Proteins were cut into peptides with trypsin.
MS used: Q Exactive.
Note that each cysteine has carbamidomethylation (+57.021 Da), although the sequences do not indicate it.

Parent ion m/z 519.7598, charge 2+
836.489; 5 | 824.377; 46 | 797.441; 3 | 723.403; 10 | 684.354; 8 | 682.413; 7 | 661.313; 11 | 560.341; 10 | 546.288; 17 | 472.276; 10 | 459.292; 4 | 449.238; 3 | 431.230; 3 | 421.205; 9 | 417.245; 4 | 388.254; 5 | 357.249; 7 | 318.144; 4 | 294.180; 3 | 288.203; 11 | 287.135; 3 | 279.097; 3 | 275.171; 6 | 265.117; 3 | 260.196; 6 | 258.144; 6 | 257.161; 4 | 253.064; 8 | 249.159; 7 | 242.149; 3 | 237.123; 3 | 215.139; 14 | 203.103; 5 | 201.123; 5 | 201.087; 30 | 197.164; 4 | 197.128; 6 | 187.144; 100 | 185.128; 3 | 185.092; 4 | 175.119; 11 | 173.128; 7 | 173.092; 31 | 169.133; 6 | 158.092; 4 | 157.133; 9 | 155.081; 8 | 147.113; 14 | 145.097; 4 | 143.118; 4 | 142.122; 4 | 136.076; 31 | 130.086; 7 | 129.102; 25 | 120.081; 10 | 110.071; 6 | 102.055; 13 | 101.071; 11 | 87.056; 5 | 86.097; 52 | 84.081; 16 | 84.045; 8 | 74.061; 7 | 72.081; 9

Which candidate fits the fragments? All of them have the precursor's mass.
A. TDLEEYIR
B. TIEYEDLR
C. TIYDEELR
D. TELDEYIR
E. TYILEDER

Choose C, TIYDEELR. Matched fragment ions of the b and y series: 2 for A, 4 for B, 7 for C, 2 for D and 3 for E.

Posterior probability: 99%
Ions assigned: a1 (74.061) | imm E-H2O (84.045) | imm L/I (86.097) | imm E (102.055) | imm Y (136.076) | y1-NH3 (158.092) | y1 (175.119) | a2 (187.144) | b2-H2O (197.128) | b2 (215.139) | int(YD) (279.097) | y2 (288.203) | y3 (417.245) | y4 (546.288) | y5 (661.313) | y6 (824.377)
Likely interfering peptide: AELYTALQK, 2+, precursor 518.79. Ions: y1 (147.113) | b2 (201.087) | y2 (275.171) | y3 (388.254) | y4 (459.292) | y5 (560.341) | y6 (723.403) | y7 (836.489)